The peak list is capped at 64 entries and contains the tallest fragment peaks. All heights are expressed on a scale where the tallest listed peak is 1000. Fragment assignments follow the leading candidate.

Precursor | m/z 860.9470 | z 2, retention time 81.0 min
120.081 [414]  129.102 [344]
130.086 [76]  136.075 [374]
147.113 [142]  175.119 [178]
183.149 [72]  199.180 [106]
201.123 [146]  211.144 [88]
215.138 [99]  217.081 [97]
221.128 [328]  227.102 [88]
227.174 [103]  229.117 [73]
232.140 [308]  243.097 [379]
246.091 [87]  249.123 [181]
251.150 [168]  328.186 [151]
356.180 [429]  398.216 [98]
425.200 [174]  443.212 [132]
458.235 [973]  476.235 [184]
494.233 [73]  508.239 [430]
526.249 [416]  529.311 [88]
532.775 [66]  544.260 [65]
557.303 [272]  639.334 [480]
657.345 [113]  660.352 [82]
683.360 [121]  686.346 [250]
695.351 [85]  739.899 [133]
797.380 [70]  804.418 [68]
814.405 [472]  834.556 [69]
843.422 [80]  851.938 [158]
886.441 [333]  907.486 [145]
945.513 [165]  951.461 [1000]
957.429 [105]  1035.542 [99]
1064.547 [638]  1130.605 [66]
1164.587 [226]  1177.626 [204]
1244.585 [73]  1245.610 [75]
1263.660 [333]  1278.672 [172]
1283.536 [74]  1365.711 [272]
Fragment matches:
m/z 175.119: y1
m/z 199.180: internal LL-CO
m/z 201.123: internal LS
m/z 215.138: internal TL
m/z 227.102: internal PE
m/z 227.174: internal LL
m/z 229.117: internal EV
m/z 232.140: y2
m/z 243.097: b2
m/z 251.150: internal LH
m/z 328.186: a3
m/z 356.180: b3
m/z 425.200: b4-H2O
m/z 443.212: b4
m/z 458.235: y4
m/z 476.235: y8^2
m/z 494.233: internal HQEV
m/z 526.249: b5-H2O
m/z 532.775: y9^2
m/z 544.260: b5
m/z 557.303: y5
m/z 639.334: b6-H2O
m/z 657.345: b6
m/z 683.360: y12^2
m/z 686.346: y6
m/z 739.899: y13^2
m/z 797.380: y7-NH3
m/z 804.418: y14^2
m/z 814.405: y7
m/z 851.938: parent-H2O^2
m/z 907.486: b8
m/z 951.461: y8
m/z 1035.542: b9
m/z 1064.547: y9
m/z 1164.587: b10
m/z 1177.626: y10
m/z 1263.660: b11
m/z 1278.672: y11
m/z 1365.711: y12
Candidate peptides:
#1 [+42.0106]-AELSTLLHQEVPEGR (confident, 99%)
Mods: acetylation on the N-terminus | Formula: C74H121N21O26 | Monoisotopic mass: 1719.8792 Da | Precursor mass error: +0.2 ppm | Intensity explained: 70% | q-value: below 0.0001 | Taxon: Nasonia vitripennis | Residues the ladder does not order: P12-E13

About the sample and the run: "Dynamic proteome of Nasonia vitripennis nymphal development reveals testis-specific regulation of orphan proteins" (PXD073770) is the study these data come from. The sample was prepared from Nasonia vitripennis. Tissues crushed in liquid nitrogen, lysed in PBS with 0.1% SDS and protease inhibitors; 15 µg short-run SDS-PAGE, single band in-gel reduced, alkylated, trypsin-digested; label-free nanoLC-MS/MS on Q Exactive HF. The proteins underwent trypsin digestion. Recorded on Q Exactive HF.